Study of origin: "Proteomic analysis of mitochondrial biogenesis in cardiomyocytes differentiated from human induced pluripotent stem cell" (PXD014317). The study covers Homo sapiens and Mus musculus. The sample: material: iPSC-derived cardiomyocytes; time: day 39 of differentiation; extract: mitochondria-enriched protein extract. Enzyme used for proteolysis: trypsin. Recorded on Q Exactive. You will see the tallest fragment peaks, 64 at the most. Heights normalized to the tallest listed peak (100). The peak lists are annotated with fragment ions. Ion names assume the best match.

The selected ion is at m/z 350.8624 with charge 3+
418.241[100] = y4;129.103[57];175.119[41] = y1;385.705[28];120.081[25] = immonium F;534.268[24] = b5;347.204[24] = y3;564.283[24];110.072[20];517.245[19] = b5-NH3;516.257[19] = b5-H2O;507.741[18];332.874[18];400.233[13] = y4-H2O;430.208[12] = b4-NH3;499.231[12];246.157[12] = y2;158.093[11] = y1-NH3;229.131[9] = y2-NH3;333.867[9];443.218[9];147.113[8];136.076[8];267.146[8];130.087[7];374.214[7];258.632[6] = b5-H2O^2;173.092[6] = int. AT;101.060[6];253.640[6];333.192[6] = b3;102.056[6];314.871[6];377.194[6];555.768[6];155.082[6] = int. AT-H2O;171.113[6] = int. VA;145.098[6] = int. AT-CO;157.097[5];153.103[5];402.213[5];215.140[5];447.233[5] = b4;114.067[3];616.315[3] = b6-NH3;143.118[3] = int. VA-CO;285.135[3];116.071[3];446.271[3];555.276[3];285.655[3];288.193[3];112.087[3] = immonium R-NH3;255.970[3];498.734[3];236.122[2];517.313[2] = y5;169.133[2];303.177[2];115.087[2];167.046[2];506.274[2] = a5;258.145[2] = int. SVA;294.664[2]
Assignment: KGFNSVATAR (99%)
Mods: none
Formula: C45H75N15O14
Monoisotopic mass: 1049.5618 Da
Explained intensity: 53%
Cleavages seen: 7 of 9
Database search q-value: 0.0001
Protein: Epoxide hydrolase 1 (EPHX1, P07099)
Residues: 197-206
Species: Homo sapiens
Precursor neutral mass: 1049.565 Da
Residues whose order the peaks leave open: K1-F3